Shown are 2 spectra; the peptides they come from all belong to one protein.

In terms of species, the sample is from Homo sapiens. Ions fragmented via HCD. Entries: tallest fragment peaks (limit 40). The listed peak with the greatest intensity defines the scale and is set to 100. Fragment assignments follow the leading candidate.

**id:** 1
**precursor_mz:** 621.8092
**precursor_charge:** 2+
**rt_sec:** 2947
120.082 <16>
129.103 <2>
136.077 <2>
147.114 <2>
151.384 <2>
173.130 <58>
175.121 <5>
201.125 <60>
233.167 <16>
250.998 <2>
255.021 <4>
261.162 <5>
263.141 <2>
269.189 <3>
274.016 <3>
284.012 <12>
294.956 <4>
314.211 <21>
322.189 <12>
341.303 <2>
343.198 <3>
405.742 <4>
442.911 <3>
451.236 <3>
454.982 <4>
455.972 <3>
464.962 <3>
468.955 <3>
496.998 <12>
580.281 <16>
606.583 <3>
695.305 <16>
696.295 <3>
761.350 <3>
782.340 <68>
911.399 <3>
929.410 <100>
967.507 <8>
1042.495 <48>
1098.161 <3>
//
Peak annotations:
| m/z | ion |
|---|---|
| 929.410 | y7 |
| 782.340 | y6 |
| 201.125 | b2 |
| 173.130 | a2 |
| 1042.495 | y8 |
| 314.211 | b3 |
| 580.281 | y4 |
| 695.305 | y5 |
| 120.082 | F immonium |
| 233.167 | int(LF-CO) |
| 322.189 | y2 |
| 175.121 | y1 |
| 261.162 | int(LF) |
| 911.399 | y7-H2O |
| 451.236 | y3 |
Hits: {"SLLFSDEEFR": "99%"}

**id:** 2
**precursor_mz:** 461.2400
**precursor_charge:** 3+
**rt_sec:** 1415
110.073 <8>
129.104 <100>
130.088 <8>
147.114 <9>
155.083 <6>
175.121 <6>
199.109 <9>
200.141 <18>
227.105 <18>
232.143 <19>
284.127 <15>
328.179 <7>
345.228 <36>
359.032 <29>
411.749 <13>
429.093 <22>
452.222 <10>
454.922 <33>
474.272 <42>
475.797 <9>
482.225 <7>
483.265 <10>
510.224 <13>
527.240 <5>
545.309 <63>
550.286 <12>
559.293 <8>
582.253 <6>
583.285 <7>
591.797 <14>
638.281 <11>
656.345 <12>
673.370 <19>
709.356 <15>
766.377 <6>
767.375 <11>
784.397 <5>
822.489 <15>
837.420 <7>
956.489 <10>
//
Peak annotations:
| m/z | ion |
|---|---|
| 545.309 | y5 |
| 474.272 | y4 |
| 345.228 | y3 |
| 673.370 | y6 |
| 232.143 | y2 |
| 227.105 | int(PE) |
| 200.141 | b2 |
| 709.356 | b7 |
| 284.127 | int(PEG) |
| 591.797 | y11++ |
| 510.224 | int(PEGPE) |
| 656.345 | y6-NH3 |
| 638.281 | int(PEGPEQ) |
| 483.265 | b5 |
| 956.489 | y9 |
| 199.109 | int(PE-CO) |
| 328.179 | y6-H2O++ |
| 583.285 | y11-NH3++ |
| 837.420 | b8 |
| 155.083 | int(GP) |
| 175.121 | y1 |
| 784.397 | y7-H2O |
Hits: {"AKPEGPEQAELGR": "90%"}

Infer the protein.
B-cell lymphoma 6 protein (BCL6, P41182).

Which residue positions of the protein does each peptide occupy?
SLLFSDEEFR (205-214), AKPEGPEQAELGR (390-402).

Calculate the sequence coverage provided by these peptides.
In residues: 23 of 706, or 3%.